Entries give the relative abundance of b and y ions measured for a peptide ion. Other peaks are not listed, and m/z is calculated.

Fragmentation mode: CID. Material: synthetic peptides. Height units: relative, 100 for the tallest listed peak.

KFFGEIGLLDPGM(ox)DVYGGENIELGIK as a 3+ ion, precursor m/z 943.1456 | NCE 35
317.218 3 y3
430.302 5 y4
480.261 1 b4
559.345 6 y5
560.805 1 b10^2
596.814 11 y11^2
609.303 4 b5
637.843 1 b12^2
646.348 3 y12^2
672.429 4 y6
703.862 4 y13^2
711.360 3 b13^2
722.387 10 b6
768.874 12 b14^2
777.379 7 y14^2
779.409 4 b7
786.472 11 y7
805.890 3 y15^2
818.408 41 b15^2
854.417 100 y16^2
892.493 11 b8
899.940 32 b16^2
911.930 42 y17^2
915.515 6 y8
928.450 12 b17^2
956.961 2 b18^2
968.472 8 y18^2
972.536 14 y9
1005.577 26 b9
1021.482 7 b19^2
1025.014 2 y19^2
1029.557 44 y10
1053.525 11 y20^2
1078.504 4 b20^2
1110.067 5 y21^2
1120.604 52 b10
1135.046 13 b21^2
1174.588 2 y22^2
1192.621 65 y11
1199.567 14 b22^2
1217.656 1 b11
1256.109 12 b23^2
1274.678 1 b12
1276.633 4 y24^2
1284.620 6 b24^2
1291.689 4 y12
1341.162 9 b25^2
1350.167 1 y25^2
1406.716 6 y13
1421.713 1 b13
1635.809 5 b15

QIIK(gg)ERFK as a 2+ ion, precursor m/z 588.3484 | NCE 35
242.150 3 b2
294.181 2 y2
355.234 2 b3
411.235 5 y5^2
450.282 13 y3
467.777 9 y6^2
515.296 13 b7^2
524.319 5 y7^2
579.325 100 y4
726.414 2 b5
821.463 10 y5
882.516 2 b6
934.547 14 y6
1029.584 4 b7
1047.631 2 y7

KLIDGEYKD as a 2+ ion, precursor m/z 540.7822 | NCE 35
242.186 8 b2
262.140 11 y2
355.270 19 b3
425.203 69 y3
470.297 69 b4
474.263 19 b8^2
527.319 3 b5
611.267 60 y5
656.361 76 b6
726.294 33 y6
819.425 100 b7
839.378 63 y7
947.520 8 b8
952.462 62 y8

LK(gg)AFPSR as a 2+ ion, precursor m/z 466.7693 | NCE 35
175.119 2 y1
253.640 11 y4^2
262.151 2 y2
356.229 18 b2
359.204 33 y3
410.227 24 y6^2
427.266 11 b3
506.272 23 y4
574.335 14 b4
577.309 100 y5
671.388 1 b5
758.420 1 b6
819.447 2 y6

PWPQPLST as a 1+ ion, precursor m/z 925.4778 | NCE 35
284.139 5 b2
381.192 3 b3
417.234 42 y4
509.251 16 b4
545.293 1 y5
606.303 5 b5
642.346 100 y6
719.388 9 b6
806.420 14 b7
828.425 7 y7

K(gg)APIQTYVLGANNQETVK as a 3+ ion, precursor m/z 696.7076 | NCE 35
246.181 3 y2
314.182 9 b2
347.229 13 y3
359.690 1 y6^2
377.216 2 b6^2
411.235 1 b3
416.712 3 y7^2
452.230 5 y8^2
458.748 7 b7^2
476.271 13 y4
480.741 8 y9^2
508.282 40 b8^2
524.319 3 b4
537.283 28 y10^2
564.824 37 b9^2
586.817 11 y11^2
593.335 20 b10^2
604.330 9 y5
628.854 33 b11^2
652.378 7 b5
668.349 5 y12^2
685.875 16 b12^2
718.373 17 y6
718.873 4 y13^2
742.896 12 b13^2
753.425 5 b6
782.902 1 y14^2
806.926 21 b14^2
832.416 35 y7
839.444 10 y15^2
871.447 34 b15^2
887.970 9 y16^2
903.453 21 y8
916.489 15 b7
921.971 19 b16^2
923.489 3 y17^2
960.474 78 y9
971.505 100 b17^2
1015.557 22 b8
1073.559 18 y10
1128.641 7 b9
1172.627 3 y11
1185.663 2 b10
1256.700 1 b11

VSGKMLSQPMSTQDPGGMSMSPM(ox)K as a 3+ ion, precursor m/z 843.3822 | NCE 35
348.656 1 y6^2
372.224 1 b4
391.201 17 y3
414.177 7 y7^2
416.223 3 b8^2
442.687 3 y8^2
464.750 14 b9^2
471.198 3 y9^2
478.233 17 y4
503.265 4 b5
519.724 54 y10^2
530.270 6 b10^2
573.786 3 b11^2
577.238 7 y11^2
609.273 7 y5
616.349 26 b6
624.310 6 b12^2
641.267 9 y12^2
688.339 13 b13^2
691.791 9 y13^2
696.305 26 y6
703.381 13 b7
735.307 13 y14^2
745.853 71 b14^2
794.379 6 b15^2
800.827 48 y15^2
822.890 16 b16^2
827.346 17 y7
831.439 85 b8
849.354 6 y16^2
884.367 10 y8
913.383 10 y17^2
916.921 3 b18^2
928.492 20 b9
941.389 12 y9
956.899 10 y18^2
960.437 6 b19^2
1013.441 7 y19^2
1025.957 17 b20^2
1038.442 100 y10
1059.533 14 b10
1069.473 19 b21^2
1078.961 6 y20^2
1143.009 6 y21^2
1146.565 7 b11
1153.469 41 y11
1171.520 7 y22^2
1191.517 3 b23^2
1215.036 3 y23^2
1247.612 4 b12
1281.527 6 y12
1375.671 4 b13
1382.575 4 y13
1469.607 4 y14
1490.698 19 b14
1600.647 3 y15

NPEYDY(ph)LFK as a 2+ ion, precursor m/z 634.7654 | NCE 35
212.103 4 b2
294.181 7 y2
341.146 8 b3
407.265 6 y3
504.209 4 b4
529.218 5 y7^2
577.744 100 y8^2
619.236 8 b5
650.295 11 y4
765.322 22 y5
862.266 2 b6
928.385 50 y6
975.350 3 b7
1057.428 8 y7
1122.418 5 b8

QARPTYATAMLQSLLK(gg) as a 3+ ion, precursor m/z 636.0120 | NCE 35
227.132 2 b4^2
244.166 3 y3^2
261.156 54 y1
277.656 3 b5^2
356.204 8 b3
359.188 2 b6^2
374.240 48 y2
394.706 6 b7^2
408.253 2 y6^2
445.230 6 b8^2
453.257 3 b4
473.773 5 y7^2
480.749 18 b9^2
487.324 12 y3
509.292 14 y8^2
546.269 23 b10^2
554.305 2 b5
559.816 5 y9^2
574.356 40 y4
595.334 6 y10^2
602.811 30 b11^2
666.840 39 b12^2
676.866 3 y11^2
702.414 27 y5
710.356 20 b13^2
717.368 2 b6
727.390 2 y12^2
766.898 41 b14^2
775.916 9 y13^2
788.405 5 b7
815.499 25 y6
823.440 100 b15^2
853.967 7 y14^2
889.453 10 b8
946.539 8 y7
960.490 5 b9
1017.576 2 y8
1091.530 2 b10

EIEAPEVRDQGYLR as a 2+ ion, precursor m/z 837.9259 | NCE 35
372.177 1 b3
503.775 22 y8^2
508.288 3 y4
616.823 8 y10^2
636.346 61 y5
652.341 100 y11^2
669.309 2 b6
716.863 4 y12^2
751.373 7 y6
773.405 76 y13^2
924.479 3 b8
1006.543 3 y8
1039.505 53 b9
1387.649 2 b12
1500.733 4 b13

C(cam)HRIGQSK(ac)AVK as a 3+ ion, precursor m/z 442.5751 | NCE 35
147.113 3 y1
227.603 2 b3^2
246.181 2 y2
284.145 2 b4^2
298.097 4 b2
312.655 3 b5^2
317.218 2 y3
351.711 2 y6^2
376.685 4 b6^2
380.222 4 y7^2
420.201 3 b7^2
436.764 100 y8^2
454.198 1 b3
487.324 2 y4
505.253 5 b8^2
514.814 21 y9^2
540.772 14 b9^2
567.282 3 b4
574.356 6 y5
583.344 9 y10^2
590.306 19 b10^2
702.414 1 y6
759.436 3 y7

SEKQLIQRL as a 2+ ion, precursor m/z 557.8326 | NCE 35
217.082 5 b2
288.203 15 y2
345.177 9 b3
416.262 43 y3
449.795 100 y7^2
473.235 34 b4
492.285 49 b8^2
514.317 7 y8^2
529.346 63 y4
586.320 15 b5
642.430 78 y5
699.404 14 b6
770.488 98 y6
827.462 5 b7
898.583 11 y7

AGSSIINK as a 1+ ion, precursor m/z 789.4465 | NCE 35
261.156 42 y2
303.130 3 b4
374.240 100 y3
416.214 55 b5
487.324 17 y4
529.298 43 b6
574.356 19 y5
643.341 40 b7
661.388 50 y6
718.409 9 y7